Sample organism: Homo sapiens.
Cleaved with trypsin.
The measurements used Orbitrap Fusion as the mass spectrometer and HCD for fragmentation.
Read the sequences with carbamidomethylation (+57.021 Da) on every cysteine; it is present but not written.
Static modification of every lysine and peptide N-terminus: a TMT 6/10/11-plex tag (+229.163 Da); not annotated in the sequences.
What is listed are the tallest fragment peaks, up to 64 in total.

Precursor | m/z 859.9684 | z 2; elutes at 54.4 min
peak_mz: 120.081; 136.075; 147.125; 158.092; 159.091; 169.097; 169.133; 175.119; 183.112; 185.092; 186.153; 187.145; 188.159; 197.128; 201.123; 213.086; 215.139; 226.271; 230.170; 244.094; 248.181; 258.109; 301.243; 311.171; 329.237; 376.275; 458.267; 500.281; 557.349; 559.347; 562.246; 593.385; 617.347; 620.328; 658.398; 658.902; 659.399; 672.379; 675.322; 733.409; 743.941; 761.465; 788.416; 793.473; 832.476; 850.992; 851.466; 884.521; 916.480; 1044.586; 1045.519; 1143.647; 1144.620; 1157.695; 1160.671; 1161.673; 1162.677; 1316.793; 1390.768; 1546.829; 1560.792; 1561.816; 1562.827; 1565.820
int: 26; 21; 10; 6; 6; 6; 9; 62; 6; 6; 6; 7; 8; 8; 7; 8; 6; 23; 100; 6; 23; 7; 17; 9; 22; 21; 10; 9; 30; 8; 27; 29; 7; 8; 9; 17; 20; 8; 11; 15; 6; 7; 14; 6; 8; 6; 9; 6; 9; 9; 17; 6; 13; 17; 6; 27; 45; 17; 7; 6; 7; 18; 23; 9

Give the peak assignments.
158.09 is y1-NH3 | 175.12 is y1 | 230.17 is cleaved tag | 557.35 is y5-H2O | 562.25 is b3 | 675.32 is b4 | 788.42 is b5 | 851.47 is prec-NH3++ | 916.48 is b6 | 1044.59 is y9 | 1045.52 is b7 | 1157.70 is y10

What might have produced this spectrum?
1) GCDLLQEVSVTIR - 99%

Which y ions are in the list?
y1, y9 and y10.

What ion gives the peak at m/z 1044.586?
The peak at m/z 1044.586 is y9: the last 9 residues (LQEVSVTIR), charge 1+.

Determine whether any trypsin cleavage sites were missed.
No site was missed.

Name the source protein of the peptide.
Dual E2 ubiquitin-conjugating enzyme/E3 ubiquitin-protein ligase BIRC6 (BIRC6, Q9NR09), residues 1292 to 1304.